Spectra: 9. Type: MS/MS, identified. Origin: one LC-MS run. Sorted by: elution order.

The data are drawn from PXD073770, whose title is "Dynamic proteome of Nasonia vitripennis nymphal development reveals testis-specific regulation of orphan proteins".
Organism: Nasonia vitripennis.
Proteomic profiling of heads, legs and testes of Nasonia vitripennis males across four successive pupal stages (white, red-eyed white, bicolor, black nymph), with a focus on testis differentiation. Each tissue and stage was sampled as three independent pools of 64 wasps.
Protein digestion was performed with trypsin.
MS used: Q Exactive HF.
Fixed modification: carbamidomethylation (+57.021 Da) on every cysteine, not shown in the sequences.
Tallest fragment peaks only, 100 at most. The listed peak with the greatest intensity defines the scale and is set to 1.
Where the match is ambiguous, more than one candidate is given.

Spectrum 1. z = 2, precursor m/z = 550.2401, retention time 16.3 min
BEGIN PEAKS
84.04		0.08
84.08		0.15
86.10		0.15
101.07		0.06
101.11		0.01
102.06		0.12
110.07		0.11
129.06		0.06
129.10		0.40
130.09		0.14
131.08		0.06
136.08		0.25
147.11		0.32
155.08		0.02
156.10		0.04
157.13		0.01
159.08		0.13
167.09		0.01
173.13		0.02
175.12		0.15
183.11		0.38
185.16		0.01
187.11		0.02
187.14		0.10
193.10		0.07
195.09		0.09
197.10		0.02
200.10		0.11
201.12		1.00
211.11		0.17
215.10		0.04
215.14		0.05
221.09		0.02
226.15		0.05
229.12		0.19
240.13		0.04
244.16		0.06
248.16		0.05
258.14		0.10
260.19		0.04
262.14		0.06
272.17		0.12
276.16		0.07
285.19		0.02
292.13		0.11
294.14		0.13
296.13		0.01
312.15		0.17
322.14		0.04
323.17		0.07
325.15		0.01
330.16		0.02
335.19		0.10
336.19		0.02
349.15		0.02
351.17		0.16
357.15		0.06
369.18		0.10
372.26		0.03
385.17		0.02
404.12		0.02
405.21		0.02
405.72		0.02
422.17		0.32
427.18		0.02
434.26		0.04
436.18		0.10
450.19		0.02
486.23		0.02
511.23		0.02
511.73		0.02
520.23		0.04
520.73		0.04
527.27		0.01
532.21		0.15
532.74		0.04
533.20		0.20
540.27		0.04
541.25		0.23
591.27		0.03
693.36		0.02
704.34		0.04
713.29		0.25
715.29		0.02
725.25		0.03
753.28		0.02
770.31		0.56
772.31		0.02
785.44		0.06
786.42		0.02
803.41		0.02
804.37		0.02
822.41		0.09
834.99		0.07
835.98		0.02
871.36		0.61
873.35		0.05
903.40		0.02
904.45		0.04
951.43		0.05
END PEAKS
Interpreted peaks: {"147.11": "y1 +K", "262.14": "y2 +D", "422.17": "y3 +C", "713.29": "y5 +YQ", "357.15": "y5^2+", "770.31": "y6 +G", "871.36": "y7 +T", "436.18": "y7^2+", "229.12": "b2 +EV", "330.16": "b3 +T", "129.10": "y1-H2O", "130.09": "y1-NH3", "532.21": "y4-H2O", "533.20": "y4-NH3", "753.28": "y6-NH3", "427.18": "y7-H2O^2+", "211.11": "b2-H2O", "312.15": "b3-H2O", "369.18": "b4-H2O", "102.06": "a1", "201.12": "a2", "131.08": "int. TG-CO", "159.08": "int. TG", "193.10": "int. GY-CO", "221.09": "int. GY", "240.13": "int. VTG-H2O", "258.14": "int. VTG", "292.13": "int. YQ", "322.14": "int. TGY", "349.15": "int. GYQ", "450.19": "int. TGYQ", "84.04": "imm. E-H2O", "84.08": "imm. K-NH3", "101.07": "imm. Q", "101.11": "imm. K", "136.08": "imm. Y"}
Candidates, best first:
1) EVTGYQCDK 99%
Mods: only the fixed ones; Chemical formula: C45H70N12O18S; Precursor mass error: +0.4 ppm; Stretches of unproven order: E1-V2, Y5-Q6

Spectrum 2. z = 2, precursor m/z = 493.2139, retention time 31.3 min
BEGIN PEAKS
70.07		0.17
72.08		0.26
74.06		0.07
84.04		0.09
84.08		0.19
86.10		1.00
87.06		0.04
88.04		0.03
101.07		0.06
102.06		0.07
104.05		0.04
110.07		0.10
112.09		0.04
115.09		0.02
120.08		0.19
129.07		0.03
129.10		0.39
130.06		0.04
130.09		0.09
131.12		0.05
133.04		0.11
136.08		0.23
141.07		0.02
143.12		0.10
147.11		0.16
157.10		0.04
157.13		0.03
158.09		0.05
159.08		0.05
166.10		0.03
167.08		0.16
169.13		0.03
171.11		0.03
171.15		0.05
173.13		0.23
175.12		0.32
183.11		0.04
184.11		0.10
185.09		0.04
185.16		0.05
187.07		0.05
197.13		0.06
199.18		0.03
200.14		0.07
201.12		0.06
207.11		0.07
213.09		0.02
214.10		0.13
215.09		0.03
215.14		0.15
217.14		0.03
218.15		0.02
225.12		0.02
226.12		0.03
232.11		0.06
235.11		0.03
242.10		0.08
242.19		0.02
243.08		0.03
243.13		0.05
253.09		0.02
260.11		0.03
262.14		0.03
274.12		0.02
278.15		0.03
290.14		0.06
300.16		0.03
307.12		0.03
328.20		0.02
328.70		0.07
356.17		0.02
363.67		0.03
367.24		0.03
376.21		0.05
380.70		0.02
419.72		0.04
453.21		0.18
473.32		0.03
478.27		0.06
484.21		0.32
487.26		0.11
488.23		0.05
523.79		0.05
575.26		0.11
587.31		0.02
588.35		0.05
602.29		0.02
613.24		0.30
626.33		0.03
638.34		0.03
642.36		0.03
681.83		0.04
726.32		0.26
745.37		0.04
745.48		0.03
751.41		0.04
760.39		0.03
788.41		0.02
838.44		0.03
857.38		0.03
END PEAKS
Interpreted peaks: {"175.12": "y1 +R", "290.14": "y2 +D", "453.21": "y3 +Y", "613.24": "y4 +C", "307.12": "y4^2+", "726.32": "y5 +L", "363.67": "y5^2+", "857.38": "y6 +M", "260.11": "b2 +QM", "158.09": "y1-NH3", "242.10": "b2-H2O", "243.08": "b2-NH3", "356.17": "b3-NH3", "101.07": "a1", "232.11": "a2", "484.21": "precursor-H2O^2+", "84.04": "imm. Q-NH3", "86.10": "imm. L/I", "88.04": "imm. D", "104.05": "imm. M", "112.09": "imm. R-NH3", "133.04": "imm. C(cam)", "136.08": "imm. Y"}
Candidates, best first:
1) QMLCYDR 99%
Mods: only the fixed ones; Chemical formula: C40H64N12O13S2; Precursor mass error: -2.5 ppm; Source protein: Mitochondrial-processing peptidase subunit beta (100115333, A0A7M6UG10); Protein positions: 413-419; Protein's organism: Nasonia vitripennis; Stretches of unproven order: none

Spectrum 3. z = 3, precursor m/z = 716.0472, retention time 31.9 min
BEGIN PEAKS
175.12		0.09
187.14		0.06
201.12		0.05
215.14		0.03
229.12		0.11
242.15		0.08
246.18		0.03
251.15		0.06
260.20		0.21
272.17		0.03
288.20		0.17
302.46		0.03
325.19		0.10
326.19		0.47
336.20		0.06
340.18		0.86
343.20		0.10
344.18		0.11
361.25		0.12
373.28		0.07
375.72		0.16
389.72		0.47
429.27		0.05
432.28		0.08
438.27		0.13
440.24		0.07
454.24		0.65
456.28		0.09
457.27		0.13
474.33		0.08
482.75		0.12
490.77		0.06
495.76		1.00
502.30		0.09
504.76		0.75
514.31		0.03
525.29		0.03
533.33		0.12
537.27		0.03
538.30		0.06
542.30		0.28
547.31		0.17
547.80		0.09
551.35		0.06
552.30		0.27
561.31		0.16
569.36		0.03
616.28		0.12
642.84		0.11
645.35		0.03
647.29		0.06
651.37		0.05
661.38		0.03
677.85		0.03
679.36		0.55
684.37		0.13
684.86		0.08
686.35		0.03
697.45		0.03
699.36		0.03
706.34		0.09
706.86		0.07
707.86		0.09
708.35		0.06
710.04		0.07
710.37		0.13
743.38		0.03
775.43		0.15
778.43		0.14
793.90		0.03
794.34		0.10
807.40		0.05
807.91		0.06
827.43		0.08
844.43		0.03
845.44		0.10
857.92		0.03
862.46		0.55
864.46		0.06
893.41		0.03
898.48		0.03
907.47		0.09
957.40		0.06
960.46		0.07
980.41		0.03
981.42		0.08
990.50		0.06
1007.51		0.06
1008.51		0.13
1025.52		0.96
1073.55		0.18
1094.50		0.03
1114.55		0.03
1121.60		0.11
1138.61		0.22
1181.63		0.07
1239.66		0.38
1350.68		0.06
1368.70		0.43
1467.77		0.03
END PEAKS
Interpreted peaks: {"260.20": "y2 +LK", "361.25": "y3 +T", "432.28": "y4 +A", "533.33": "y5 +T", "661.38": "y6 +Q", "775.43": "y7 +N", "862.46": "y8 +S", "1025.52": "y9 +Y", "1138.61": "y10 +I", "1239.66": "y11 +T", "1368.70": "y12 +E", "684.86": "y12^2+", "1467.77": "y13 +V", "542.30": "b5", "679.36": "b6 +H", "340.18": "b6^2+", "778.43": "b7 +V", "389.72": "b7^2+", "907.47": "b8 +E", "454.24": "b8^2+", "1008.51": "b9 +T", "504.76": "b9^2+", "1121.60": "b10 +I", "561.31": "b10^2+", "642.84": "b11^2+ +Y", "686.35": "b12^2+ +S", "743.38": "b13^2+ +N", "807.40": "b14^2+ +Q", "857.92": "b15^2+ +T", "845.44": "y8-NH3", "1007.51": "y9-H2O", "1350.68": "y12-H2O", "793.90": "y14-H2O^2+", "990.50": "b9-H2O", "495.76": "b9-H2O^2+", "552.30": "b10-H2O^2+", "677.85": "b12-NH3^2+", "514.31": "a5", "651.37": "a6", "710.04": "precursor-H2O^3+", "710.37": "precursor-NH3^3+", "187.14": "int. TI-CO", "201.12": "int. VE-CO", "215.14": "int. TI", "229.12": "int. VE", "344.18": "int. ETI", "807.91": "b14^2+ isotope"}
Candidates, best first:
1) LRGSQHVETIYSNQTATLK 99%
Mods: none; Chemical formula: C92H152N28O31; Precursor mass error: +0.9 ppm; Stretches of unproven order: L1-Q5, L18-K19

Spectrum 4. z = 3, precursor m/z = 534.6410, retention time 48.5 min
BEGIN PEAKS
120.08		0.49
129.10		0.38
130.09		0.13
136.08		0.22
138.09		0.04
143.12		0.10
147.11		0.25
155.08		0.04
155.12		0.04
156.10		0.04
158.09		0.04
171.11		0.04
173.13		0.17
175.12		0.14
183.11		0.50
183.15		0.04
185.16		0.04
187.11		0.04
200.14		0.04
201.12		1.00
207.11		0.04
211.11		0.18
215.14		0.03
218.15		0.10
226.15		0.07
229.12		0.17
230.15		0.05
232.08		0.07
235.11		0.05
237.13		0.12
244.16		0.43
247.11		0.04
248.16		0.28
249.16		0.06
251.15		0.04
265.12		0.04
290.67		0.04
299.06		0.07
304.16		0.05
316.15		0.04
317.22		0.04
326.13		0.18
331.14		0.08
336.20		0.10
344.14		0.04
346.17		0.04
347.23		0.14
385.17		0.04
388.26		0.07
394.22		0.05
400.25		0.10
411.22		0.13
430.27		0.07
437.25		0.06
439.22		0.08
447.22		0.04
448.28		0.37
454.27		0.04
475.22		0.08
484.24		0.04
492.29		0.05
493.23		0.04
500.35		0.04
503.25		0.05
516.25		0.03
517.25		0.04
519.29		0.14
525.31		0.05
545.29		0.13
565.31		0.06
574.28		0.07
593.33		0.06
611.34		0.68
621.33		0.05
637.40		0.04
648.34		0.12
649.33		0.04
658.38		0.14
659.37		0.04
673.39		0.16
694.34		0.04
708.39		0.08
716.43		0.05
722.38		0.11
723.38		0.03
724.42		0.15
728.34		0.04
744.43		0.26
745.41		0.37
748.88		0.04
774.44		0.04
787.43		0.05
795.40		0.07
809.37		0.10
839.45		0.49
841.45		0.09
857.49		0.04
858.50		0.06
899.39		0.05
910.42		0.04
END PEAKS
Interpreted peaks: {"147.11": "y1 +K", "244.16": "y2 +P", "430.27": "y4 +SV", "545.29": "y5 +D", "658.38": "y6 +L", "745.41": "y7 +S", "858.50": "y8 +L", "673.39": "b7", "744.43": "b8 +A", "129.10": "y1-H2O", "130.09": "y1-NH3", "226.15": "y2-H2O", "249.16": "b5-H2O^2+", "621.33": "b13-H2O^2+", "716.43": "a8"}
Candidates, best first:
1) KIVSSTGALSLDSVPK 99%
Mods: none; Chemical formula: C70H124N18O24; Precursor mass error: -1.5 ppm; Source protein: Dihydrolipoyl dehydrogenase (A0A7M7G3F1); Protein positions: 198-213; Protein's organism: Nasonia vitripennis; Stretches of unproven order: K1-G7, S13-V14
Probable co-eluting peptide: VHVTQEDFEMAVAK (3+, m/z 535.26): y2 218.15, b2 237.13, y3 317.22, b3 336.20, y4 388.26, b4 437.25, y5 519.29, b5 565.31, y6 648.34, y7 795.40, b7 809.37

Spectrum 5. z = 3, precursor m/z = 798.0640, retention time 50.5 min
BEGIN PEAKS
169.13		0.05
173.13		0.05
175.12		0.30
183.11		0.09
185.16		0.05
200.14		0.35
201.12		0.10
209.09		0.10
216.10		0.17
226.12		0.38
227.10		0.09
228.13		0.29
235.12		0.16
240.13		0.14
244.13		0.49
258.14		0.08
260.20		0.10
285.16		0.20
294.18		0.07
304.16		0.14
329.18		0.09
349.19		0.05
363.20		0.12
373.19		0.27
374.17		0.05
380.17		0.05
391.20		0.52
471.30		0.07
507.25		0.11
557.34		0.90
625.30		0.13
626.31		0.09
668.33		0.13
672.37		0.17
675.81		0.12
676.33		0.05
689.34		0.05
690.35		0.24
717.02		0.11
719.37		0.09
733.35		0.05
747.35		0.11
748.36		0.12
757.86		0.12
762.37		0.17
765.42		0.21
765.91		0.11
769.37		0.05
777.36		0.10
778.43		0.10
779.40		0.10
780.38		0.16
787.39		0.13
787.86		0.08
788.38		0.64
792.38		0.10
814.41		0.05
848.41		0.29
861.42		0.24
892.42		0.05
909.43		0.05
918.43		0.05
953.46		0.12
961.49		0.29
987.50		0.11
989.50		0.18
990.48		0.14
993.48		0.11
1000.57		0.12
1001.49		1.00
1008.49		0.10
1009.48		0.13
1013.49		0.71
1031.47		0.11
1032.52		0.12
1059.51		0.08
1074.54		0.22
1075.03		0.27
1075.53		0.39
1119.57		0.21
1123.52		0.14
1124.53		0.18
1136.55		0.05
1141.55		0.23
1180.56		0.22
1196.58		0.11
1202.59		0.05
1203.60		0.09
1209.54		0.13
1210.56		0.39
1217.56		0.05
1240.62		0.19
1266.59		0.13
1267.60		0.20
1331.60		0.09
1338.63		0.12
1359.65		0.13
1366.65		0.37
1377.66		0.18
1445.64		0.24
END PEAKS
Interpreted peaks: {"175.12": "y1 +R", "557.34": "y5", "672.37": "y6 +D", "787.39": "y7 +D", "1013.49": "y9 +PE", "507.25": "y9^2+", "1141.55": "y10 +Q", "1240.62": "y11 +V", "1377.66": "y12 +H", "689.34": "y12^2+", "814.41": "y14^2+ +LH", "1001.49": "y17^2+ +PNY", "1075.03": "y18^2+ +F", "717.02": "y18^3+", "244.13": "b2 +DK", "391.20": "b3 +F", "626.31": "b10^2+", "690.35": "b11^2+ +Q", "1124.53": "y10-NH3", "1359.65": "y12-H2O", "226.12": "b2-H2O", "227.10": "b2-NH3", "373.19": "b3-H2O", "374.17": "b3-NH3", "747.35": "b6-H2O", "363.20": "a3", "792.38": "precursor-NH3^3+", "1196.58": "precursor^2+", "200.14": "int. VQ-CO", "228.13": "int. VQ", "762.37": "int. PNYLHH", "1075.53": "y18^2+ isotope"}
Candidates, best first:
1) DKFPNYLHHVQPEDDPLATR 99%
Mods: none; Chemical formula: C107H158N30O33; Precursor mass error: +3.9 ppm; Stretches of unproven order: D1-K2, P4-Y6, L7-H8, P12-E13, P16-T19

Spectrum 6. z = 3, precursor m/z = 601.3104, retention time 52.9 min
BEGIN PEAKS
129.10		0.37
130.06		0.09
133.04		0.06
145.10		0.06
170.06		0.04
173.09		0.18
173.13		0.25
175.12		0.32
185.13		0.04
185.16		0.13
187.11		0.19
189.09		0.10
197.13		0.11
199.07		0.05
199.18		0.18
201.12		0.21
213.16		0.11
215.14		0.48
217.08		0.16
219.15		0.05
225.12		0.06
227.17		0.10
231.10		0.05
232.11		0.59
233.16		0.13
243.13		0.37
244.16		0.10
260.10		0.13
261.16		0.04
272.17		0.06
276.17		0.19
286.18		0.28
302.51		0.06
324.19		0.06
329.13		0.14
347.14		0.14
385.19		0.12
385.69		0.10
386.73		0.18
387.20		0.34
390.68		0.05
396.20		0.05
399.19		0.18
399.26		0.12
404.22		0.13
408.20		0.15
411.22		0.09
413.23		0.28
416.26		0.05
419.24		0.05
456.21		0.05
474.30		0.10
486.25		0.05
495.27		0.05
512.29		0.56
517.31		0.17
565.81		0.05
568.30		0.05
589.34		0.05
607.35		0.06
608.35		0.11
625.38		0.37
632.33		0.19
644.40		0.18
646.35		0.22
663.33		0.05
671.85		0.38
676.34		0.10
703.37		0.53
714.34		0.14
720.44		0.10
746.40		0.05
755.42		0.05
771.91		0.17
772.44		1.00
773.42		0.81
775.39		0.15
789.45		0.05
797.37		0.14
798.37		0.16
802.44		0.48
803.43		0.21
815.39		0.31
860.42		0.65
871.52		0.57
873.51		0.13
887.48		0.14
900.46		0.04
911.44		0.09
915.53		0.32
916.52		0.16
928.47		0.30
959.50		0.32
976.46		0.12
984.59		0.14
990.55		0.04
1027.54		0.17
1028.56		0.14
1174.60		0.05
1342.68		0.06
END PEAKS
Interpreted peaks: {"175.12": "y1 +R", "474.30": "y4 +SVI", "644.40": "y6 +GL", "887.48": "y8 +NE", "565.81": "y10^2+ +DK", "1342.68": "y12 +PD", "671.85": "y12^2+", "771.91": "y14^2+ +SL", "260.10": "b2 +CV", "347.14": "b3 +S", "663.33": "y12-NH3^2+", "329.13": "b3-H2O", "133.04": "a1", "232.11": "a2"}
Candidates, best first:
1) CVSLPDDKNEGLSVIR 90%
Mods: only the fixed ones; Chemical formula: C75H128N22O27S; Precursor mass error: +3.0 ppm; Stretches of unproven order: C1-V2, P5-D6, D7-K8, N9-E10, G11-L12, S13-I15
Probable co-eluting peptide: VAVHSLLSESEELQTR (3+, m/z 599.98): y2 276.17, y3 404.22, y4 517.31, b6 607.35, y5 646.35, b7 720.44, y6 775.39

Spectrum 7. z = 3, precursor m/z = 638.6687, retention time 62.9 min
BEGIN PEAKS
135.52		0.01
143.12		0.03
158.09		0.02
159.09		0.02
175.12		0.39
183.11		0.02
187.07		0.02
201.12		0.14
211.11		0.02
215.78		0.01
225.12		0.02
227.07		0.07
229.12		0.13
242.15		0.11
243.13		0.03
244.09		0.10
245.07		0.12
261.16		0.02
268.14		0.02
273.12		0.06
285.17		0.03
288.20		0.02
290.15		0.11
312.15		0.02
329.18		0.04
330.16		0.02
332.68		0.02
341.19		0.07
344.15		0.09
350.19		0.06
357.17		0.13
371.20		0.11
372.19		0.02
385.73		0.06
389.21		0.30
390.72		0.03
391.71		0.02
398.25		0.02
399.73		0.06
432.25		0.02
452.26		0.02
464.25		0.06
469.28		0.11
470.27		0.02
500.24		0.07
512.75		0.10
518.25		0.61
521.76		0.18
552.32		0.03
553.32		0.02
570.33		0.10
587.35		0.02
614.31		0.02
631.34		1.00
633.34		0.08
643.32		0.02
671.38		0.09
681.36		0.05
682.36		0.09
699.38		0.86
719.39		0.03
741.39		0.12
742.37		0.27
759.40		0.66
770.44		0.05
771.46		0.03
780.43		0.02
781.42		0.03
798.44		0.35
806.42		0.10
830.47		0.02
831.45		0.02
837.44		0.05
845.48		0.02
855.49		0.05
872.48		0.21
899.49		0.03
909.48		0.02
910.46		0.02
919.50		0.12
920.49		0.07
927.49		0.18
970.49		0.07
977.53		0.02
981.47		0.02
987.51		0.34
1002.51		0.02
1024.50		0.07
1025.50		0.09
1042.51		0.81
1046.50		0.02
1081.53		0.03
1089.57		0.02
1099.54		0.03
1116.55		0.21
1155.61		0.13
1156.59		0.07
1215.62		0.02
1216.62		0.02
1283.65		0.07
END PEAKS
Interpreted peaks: {"175.12": "y1 +R", "290.15": "y2 +D", "389.21": "y3 +V", "518.25": "y4 +E", "631.34": "y5 +L", "759.40": "y6 +Q", "872.48": "y7 +L", "987.51": "y8 +D", "1116.55": "y9 +E", "1215.62": "y10 +V", "285.17": "b2 +QR", "398.25": "b3 +L", "469.28": "b4 +A", "570.33": "b5 +T", "699.38": "b6 +E", "350.19": "b6^2+", "798.44": "b7 +V", "399.73": "b7^2+", "927.49": "b8 +E", "464.25": "b8^2+", "1042.51": "b9 +D", "521.76": "b9^2+", "1283.65": "b11 +LQ", "158.09": "y1-NH3", "273.12": "y2-NH3", "500.24": "y4-H2O", "614.31": "y5-NH3", "741.39": "y6-H2O", "742.37": "y6-NH3", "371.20": "y6-H2O^2+", "970.49": "y8-NH3", "806.42": "y14-H2O^2+", "268.14": "b2-NH3", "452.26": "b4-NH3", "552.32": "b5-H2O", "681.36": "b6-H2O", "341.19": "b6-H2O^2+", "780.43": "b7-H2O", "781.42": "b7-NH3", "390.72": "b7-H2O^2+", "909.48": "b8-H2O", "910.46": "b8-NH3", "1024.50": "b9-H2O", "512.75": "b9-H2O^2+", "671.38": "a6", "899.49": "a8", "201.12": "int. EV-CO", "211.11": "int. EV-H2O", "225.12": "int. LE-H2O", "227.07": "int. ED-H2O", "229.12": "int. EV", "242.15": "int. LQ", "243.13": "int. LE", "245.07": "int. ED", "312.15": "int. TEV-H2O", "330.16": "int. TEV", "344.15": "int. VED", "1025.50": "b9-H2O isotope", "1216.62": "y10 isotope"}
Candidates, best first:
1) QRLATEVEDLQLEVDR 99%
Mods: none; Chemical formula: C80H136N24O30; Precursor mass error: -0.6 ppm; Stretches of unproven order: Q1-R2
Probable co-eluting peptide: DAGIISGLQVM(ox)R (2+, m/z 638.34): b2 187.07, b3 244.09, b4 357.17, y6 719.39, y8 919.50

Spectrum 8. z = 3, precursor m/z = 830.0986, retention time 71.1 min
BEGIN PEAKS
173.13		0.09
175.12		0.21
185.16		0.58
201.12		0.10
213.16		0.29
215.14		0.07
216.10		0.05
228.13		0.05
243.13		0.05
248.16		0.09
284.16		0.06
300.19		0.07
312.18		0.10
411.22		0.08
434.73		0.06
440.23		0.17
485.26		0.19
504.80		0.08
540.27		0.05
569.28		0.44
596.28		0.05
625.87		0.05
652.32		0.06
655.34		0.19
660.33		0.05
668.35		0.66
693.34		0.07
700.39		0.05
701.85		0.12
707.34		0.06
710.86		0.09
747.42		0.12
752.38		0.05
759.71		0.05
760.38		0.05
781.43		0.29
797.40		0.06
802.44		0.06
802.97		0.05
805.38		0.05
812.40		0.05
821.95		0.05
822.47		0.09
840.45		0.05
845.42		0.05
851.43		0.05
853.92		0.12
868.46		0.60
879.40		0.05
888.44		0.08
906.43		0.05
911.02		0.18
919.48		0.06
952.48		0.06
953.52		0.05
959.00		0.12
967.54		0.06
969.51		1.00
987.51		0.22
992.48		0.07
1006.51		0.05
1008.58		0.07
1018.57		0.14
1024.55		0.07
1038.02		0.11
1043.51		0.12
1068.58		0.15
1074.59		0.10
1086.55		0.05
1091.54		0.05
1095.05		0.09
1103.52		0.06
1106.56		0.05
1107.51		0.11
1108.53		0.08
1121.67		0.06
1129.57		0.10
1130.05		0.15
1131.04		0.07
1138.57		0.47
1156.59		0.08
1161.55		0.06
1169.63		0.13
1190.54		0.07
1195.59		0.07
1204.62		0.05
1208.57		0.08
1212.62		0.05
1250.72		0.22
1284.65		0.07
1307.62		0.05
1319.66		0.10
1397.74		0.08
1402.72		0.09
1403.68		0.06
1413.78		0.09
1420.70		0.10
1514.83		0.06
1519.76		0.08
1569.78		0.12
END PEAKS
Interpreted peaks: {"175.12": "y1 +R", "312.18": "y2 +H", "440.23": "y3 +Q", "569.28": "y4 +E", "668.35": "y5 +V", "781.43": "y6 +L", "868.46": "y7 +S", "434.73": "y7^2+", "969.51": "y8 +T", "485.26": "y8^2+", "1068.58": "y9 +V", "1169.63": "y10 +T", "1284.65": "y11 +D", "1397.74": "y12 +L", "1569.78": "y14 +GD", "853.92": "y15^2+ +H", "959.00": "y17^2+ +PL", "987.51": "y18^2+ +G", "1038.02": "y19^2+ +T", "1095.05": "y20^2+ +N", "1138.57": "y21^2+ +S", "213.16": "b2 +VL", "300.19": "b3 +S", "1091.54": "b11", "1204.62": "b12 +L", "1319.66": "b13 +D", "660.33": "b13^2+", "1420.70": "b14 +T", "710.86": "b14^2+", "1519.76": "b15 +V", "851.43": "y7-NH3", "952.48": "y8-NH3", "1086.55": "y20-NH3^2+", "1129.57": "y21-H2O^2+", "1130.05": "y21-NH3^2+", "652.32": "b7-NH3", "1403.68": "b14-NH3", "701.85": "b14-H2O^2+", "845.42": "b17-H2O^2+", "185.16": "a2", "173.13": "int. LS-CO", "201.12": "int. LS", "216.10": "int. NT"}
Candidates, best first:
1) VLSNTGPLHGDLDTVTSLVEQHR 99%
Mods: none; Chemical formula: C106H174N32O37; Precursor mass error: +0.9 ppm; Source protein: Microtubule-actin cross-linking factor 1 (A0A7M7Q4I4); Protein positions: 7348-7370; Protein's organism: Nasonia vitripennis; Stretches of unproven order: V1-L2, P7-L8, G10-D11

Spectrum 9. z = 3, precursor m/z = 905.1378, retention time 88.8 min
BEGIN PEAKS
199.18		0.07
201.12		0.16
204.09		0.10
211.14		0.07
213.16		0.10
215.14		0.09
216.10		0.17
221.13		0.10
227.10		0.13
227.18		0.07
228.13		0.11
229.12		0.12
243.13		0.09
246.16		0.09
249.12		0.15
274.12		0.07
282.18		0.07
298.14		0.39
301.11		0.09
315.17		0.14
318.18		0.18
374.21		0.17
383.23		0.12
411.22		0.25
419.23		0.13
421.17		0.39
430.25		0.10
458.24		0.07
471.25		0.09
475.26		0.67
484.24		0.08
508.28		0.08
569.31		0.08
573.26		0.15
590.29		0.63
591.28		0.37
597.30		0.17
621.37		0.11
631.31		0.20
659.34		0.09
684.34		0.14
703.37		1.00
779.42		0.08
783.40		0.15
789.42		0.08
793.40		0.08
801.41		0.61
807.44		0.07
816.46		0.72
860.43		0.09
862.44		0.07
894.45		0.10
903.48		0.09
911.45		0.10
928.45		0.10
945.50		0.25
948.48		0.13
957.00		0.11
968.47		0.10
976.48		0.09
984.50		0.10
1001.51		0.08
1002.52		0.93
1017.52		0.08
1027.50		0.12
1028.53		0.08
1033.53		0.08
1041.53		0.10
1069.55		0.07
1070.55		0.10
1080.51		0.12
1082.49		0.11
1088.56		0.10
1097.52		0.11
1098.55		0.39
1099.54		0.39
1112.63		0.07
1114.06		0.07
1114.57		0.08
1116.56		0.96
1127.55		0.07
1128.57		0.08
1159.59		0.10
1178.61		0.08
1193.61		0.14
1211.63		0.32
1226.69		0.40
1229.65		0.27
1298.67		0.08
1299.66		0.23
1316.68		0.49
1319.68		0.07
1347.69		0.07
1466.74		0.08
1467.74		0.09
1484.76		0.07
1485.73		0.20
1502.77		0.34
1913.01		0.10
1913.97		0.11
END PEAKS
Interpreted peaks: {"246.16": "y2 +AR", "374.21": "y4 +GA", "475.26": "y5 +T", "590.29": "y6 +D", "703.37": "y7 +I", "816.46": "y8 +I", "945.50": "y9 +E", "1002.52": "y10 +G", "1116.56": "y11 +N", "1229.65": "y12 +L", "1316.68": "y13 +S", "1502.77": "y14 +W", "957.00": "y18^2+", "318.18": "b3 +AVF", "419.23": "b4 +T", "591.28": "b6 +GD", "801.41": "b8 +PI", "1027.50": "b10 +PE", "1098.55": "b11 +A", "1211.63": "b12 +I", "1484.76": "b14 +WS", "1099.54": "y11-NH3", "1298.67": "y13-H2O", "1299.66": "y13-NH3", "1485.73": "y14-NH3", "948.48": "y18-NH3^2+", "458.24": "b5-H2O", "573.26": "b6-H2O", "783.40": "b8-H2O", "1193.61": "b12-H2O", "1466.74": "b14-H2O", "1070.55": "a11", "199.18": "int. II-CO", "201.12": "int. SL", "211.14": "int. PI", "215.14": "int. EI-CO", "221.13": "int. FT-CO", "227.10": "int. PE", "227.18": "int. II", "228.13": "int. LN", "229.12": "int. ID", "243.13": "int. EI", "249.12": "int. FT", "274.12": "int. WS", "298.14": "int. PEA", "301.11": "int. NGE", "315.17": "int. SLN", "411.22": "int. IPEA", "421.17": "int. FTGD", "471.25": "int. EIID", "508.28": "int. PIPEA", "597.30": "int. PEAIW", "684.34": "int. PEAIWS", "1467.74": "b14-H2O isotope"}
Candidates, best first:
1) AVFTGDPIPEAIWSLNGEIIDTGAAR 90%
Mods: none; Chemical formula: C122H189N31O39; Precursor mass error: +5.8 ppm; Stretches of unproven order: A1-F3, G5-D6, P7-I8, P9-E10, G23-A24, A25-R26